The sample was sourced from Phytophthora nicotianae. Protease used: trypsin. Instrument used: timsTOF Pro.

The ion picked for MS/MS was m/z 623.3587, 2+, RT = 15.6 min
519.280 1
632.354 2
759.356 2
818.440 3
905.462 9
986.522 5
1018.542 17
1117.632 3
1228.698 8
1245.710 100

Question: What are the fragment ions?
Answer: 519.280 y5 | 632.354 y6 +L | 818.440 y8 +GE | 905.462 y9 +S | 1018.542 y10 +L | 1117.632 y11 +V | 986.522 b10 | 1245.710 parent

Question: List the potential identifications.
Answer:
#1 KVLSGELSGDLK - 0.99

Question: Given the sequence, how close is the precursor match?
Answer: The calculated m/z equals 623.3561; accordingly, the error equals +4.2 ppm.